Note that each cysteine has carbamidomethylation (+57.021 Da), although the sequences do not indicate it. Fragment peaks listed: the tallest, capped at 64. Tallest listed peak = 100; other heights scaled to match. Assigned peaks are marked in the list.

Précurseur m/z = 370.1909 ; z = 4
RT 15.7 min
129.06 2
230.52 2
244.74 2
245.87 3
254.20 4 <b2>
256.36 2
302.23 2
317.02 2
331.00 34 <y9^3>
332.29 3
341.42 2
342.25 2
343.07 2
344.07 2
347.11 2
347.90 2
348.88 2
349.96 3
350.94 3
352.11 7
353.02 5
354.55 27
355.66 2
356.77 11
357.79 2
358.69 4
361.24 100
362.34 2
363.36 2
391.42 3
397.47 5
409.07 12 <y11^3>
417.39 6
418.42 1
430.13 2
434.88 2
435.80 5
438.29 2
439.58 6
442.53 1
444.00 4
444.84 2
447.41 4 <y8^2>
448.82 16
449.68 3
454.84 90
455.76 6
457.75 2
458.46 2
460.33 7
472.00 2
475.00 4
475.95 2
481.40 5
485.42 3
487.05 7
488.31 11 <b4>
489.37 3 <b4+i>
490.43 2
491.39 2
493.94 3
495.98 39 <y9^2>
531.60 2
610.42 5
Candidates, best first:
1) RPYAPGQHGPNQR - highly likely, 95%
Modified residues: none | Chemical formula: C63H96N24O18 | Explained intensity: 21% | Bond coverage: 3 of 12 | Protein's organism: Staphylococcus aureus | Neutral mass: 1476.734 Da | Order taken from the database: R1-P2, Y3-A4, G6-R13

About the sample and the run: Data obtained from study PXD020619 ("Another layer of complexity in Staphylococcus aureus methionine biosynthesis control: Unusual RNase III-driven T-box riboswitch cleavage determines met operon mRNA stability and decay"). Sample from Staphylococcus aureus subsp. aureus str. Newman. Peptides were produced with trypsin as the protease. MS2 fragmentation method: CID. MS2 resolution: low (0.5 m/z tolerance).